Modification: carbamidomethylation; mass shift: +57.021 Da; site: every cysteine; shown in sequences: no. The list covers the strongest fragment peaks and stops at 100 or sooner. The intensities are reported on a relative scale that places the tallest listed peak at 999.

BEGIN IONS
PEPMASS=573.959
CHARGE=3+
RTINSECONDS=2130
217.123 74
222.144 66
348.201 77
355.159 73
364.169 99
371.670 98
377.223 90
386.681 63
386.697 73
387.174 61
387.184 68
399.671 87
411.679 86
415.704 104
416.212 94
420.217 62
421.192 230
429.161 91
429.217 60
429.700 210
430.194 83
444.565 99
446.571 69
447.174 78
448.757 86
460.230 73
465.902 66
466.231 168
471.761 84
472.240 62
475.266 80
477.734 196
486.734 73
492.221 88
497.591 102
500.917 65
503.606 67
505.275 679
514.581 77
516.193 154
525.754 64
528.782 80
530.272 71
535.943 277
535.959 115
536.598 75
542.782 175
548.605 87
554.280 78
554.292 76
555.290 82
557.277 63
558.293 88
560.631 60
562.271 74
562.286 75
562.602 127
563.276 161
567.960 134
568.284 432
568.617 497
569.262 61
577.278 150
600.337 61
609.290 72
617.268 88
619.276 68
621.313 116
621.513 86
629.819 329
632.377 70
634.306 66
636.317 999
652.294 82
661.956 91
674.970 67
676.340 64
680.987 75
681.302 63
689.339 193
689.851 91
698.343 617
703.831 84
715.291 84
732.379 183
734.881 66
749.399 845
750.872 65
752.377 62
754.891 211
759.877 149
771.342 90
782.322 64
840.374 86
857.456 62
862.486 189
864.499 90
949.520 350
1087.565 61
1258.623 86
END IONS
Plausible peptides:
  NPIHN[Deamidated]GHSLLMQTTR - very high, 99%
Modified residues: deamidation on N5
Monoisotopic mass: 1718.8522 Da
Bonds covered: 12 of 14
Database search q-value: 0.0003
Labelled peaks:
y3+: 377.223
b8-NH3++: 421.192
b8++: 429.700
internal-HN[Deamidated]GH: 447.174
y12+++: 465.902
y8++: 475.266
b9-NH3++: 477.734
y4+: 505.275
y14+++: 535.943
b10++: 542.782
prec-H2O+++: 567.960
prec-NH3+++: 568.284
prec-NH3+++ iso1: 568.617
b5+: 577.278
b6-NH3+: 617.268
y11-NH3++: 621.313
y11++: 629.819
b6+: 634.306
y5+: 636.317
y12-H2O++: 689.339
y12++: 698.343
y6-NH3+: 732.379
y6+: 749.399
y13++: 754.891
b8-H2O+: 840.374
y7+: 862.486
y8+: 949.520
y11+: 1258.623

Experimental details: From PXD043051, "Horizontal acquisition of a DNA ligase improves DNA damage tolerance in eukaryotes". This one is from Adineta vaga. The sample: material: whole animal soluble protein extract. Protein digestion was performed with trypsin. Instrument | timsTOF Pro.